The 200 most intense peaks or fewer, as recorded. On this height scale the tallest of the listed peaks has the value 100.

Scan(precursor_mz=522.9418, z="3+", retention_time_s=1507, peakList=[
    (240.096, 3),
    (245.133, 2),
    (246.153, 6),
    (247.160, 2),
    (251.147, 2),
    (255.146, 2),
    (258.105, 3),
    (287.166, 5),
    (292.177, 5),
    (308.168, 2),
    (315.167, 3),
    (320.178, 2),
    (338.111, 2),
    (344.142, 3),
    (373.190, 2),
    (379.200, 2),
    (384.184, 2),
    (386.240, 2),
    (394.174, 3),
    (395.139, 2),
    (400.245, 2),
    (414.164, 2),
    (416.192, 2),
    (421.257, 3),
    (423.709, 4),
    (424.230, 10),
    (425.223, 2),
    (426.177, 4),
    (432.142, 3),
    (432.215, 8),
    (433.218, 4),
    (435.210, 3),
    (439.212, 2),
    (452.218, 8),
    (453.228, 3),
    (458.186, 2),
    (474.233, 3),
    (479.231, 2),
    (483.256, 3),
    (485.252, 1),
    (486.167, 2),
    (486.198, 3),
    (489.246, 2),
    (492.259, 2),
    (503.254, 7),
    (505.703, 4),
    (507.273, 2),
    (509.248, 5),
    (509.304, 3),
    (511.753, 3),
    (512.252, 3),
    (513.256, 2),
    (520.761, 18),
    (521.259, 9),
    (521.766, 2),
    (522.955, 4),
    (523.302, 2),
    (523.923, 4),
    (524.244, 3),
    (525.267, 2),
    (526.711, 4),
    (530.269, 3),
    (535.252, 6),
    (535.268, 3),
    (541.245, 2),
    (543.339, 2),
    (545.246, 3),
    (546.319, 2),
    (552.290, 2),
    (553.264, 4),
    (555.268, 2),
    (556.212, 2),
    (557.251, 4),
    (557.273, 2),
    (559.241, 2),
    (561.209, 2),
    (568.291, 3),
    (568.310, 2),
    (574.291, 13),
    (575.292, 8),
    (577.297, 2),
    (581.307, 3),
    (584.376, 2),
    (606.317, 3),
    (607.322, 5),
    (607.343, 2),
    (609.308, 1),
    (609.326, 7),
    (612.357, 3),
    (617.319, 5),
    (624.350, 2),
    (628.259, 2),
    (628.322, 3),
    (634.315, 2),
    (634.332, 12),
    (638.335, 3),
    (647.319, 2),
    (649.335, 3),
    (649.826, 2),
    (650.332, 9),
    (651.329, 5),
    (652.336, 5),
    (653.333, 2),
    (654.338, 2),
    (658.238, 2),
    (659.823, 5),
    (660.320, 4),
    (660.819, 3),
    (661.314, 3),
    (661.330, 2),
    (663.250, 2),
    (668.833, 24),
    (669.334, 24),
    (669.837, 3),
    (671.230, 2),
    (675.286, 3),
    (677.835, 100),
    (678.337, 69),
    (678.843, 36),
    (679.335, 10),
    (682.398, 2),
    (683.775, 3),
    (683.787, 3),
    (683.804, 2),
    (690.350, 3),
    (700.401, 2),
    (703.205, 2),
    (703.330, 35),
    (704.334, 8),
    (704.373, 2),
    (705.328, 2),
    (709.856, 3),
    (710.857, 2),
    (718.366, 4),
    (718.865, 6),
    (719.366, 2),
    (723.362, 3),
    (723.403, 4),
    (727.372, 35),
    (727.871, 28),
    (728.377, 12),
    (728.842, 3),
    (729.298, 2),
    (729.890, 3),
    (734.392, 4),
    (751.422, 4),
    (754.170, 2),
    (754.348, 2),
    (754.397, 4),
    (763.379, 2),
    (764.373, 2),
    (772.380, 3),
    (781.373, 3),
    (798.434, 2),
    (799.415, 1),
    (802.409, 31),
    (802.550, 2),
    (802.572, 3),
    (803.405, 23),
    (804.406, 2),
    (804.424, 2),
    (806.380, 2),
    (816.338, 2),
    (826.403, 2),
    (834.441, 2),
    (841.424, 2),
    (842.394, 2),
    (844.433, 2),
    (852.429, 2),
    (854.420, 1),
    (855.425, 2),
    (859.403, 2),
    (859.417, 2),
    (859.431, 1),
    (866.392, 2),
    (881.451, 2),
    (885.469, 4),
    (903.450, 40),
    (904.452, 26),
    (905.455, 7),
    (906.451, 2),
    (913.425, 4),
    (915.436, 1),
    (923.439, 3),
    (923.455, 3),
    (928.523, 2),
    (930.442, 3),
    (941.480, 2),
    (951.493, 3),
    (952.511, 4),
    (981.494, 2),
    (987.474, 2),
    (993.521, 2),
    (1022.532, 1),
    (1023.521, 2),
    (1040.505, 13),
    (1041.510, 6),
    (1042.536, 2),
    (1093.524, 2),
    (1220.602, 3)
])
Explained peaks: 677.84 y14^2, 678.34 y14^2 isotope, 903.45 y9, 678.84 y14^2 2nd isotope, 703.33 y7, 727.37 y15^2, 802.41 y8, 727.87 y15^2 isotope, 904.45 y9 isotope, 668.83 y14-H2O^2, 669.33 y14-H2O^2 isotope, 803.41 y8 isotope, 520.76 y10^2, 574.29 y6, 1040.51 y10, 728.38 y15^2 2nd isotope, 521.26 y10^2 isotope, 704.33 y7 isotope, 575.29 y6 isotope, 432.22 y4, 905.46 y9 2nd isotope, 503.25 y5, 718.87 y15-NH3^2, 246.15 y2, 1041.51 y10 isotope, 652.34 b14-H2O^2, 718.37 y15-H2O^2, 433.22 y13^3, 511.75 y10-H2O^2, 649.34 y13^2, 509.30 b6-H2O, 669.84 y14-H2O^2 2nd isotope, 258.11 AGE internal, 240.10 AGE-H2O internal, 568.29 y11-H2O^2, 512.25 y10-H2O^2 isotope, 315.17 GSGL internal, 577.30 y11^2, 521.77 y10^2 2nd isotope, 906.45 y9 3rd isotope, 804.41 y8 2nd isotope, 993.52 b10, 251.15 LH internal, 308.17 GLH internal, 557.27 y6-NH3, 568.31 b12^2, 719.37 y15-NH3^2 isotope, 485.25 y5-H2O
Possible peptides:
#1 LVGSGLHTVEAAGEAR	0.99
PTMs: none
Formula: C66H111N21O23
Monoisotopic mass: 1565.8162 Da
Error: -8.0 ppm
Explained intensity: 60%
Cleavages seen: 12 of 15
Measured neutral mass: 1565.804 Da

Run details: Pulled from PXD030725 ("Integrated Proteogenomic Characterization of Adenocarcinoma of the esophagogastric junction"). The biological material was derived from Homo sapiens. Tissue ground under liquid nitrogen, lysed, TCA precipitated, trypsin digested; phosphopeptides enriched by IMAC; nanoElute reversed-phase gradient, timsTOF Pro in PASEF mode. Sample conditions: material: esophagogastric junction tissue. The proteins underwent trypsin digestion.